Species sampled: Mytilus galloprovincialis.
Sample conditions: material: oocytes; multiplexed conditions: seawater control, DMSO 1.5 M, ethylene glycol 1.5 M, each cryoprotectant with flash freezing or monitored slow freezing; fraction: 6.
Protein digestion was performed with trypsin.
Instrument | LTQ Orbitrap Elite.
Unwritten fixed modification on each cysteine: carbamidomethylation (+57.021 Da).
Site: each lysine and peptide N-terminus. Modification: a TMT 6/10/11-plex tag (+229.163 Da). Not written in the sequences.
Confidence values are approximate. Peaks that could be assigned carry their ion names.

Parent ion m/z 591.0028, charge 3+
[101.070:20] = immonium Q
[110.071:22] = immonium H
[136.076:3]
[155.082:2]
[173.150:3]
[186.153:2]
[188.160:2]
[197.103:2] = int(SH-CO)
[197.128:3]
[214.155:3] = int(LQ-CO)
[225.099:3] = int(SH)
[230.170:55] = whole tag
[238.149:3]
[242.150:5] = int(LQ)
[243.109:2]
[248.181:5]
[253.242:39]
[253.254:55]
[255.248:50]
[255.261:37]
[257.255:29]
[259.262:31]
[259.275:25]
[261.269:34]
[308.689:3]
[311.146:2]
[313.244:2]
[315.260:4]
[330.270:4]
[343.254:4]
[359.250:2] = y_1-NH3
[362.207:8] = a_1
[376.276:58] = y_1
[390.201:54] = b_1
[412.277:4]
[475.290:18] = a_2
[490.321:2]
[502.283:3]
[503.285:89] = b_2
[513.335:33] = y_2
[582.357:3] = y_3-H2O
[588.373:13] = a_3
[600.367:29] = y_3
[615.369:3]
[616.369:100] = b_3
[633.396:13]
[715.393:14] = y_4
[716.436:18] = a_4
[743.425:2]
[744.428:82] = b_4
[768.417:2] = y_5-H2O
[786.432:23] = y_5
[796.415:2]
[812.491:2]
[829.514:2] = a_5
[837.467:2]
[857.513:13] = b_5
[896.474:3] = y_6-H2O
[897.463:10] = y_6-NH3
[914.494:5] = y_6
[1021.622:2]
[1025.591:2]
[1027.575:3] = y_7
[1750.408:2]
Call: CLLQIQADSHK
Probability: 99%
Mods: only the fixed ones
Mass error: +0.1 ppm
Explained intensity: 64%
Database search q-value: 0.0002
Protein: Solute carrier family 25 (Mitochondrial carnitine/acylcarnitine transporter), member 20/29 (MGAL_10B029202, A0A8B6DIR2)
Location: 133-143
Protein's organism: Mytilus galloprovincialis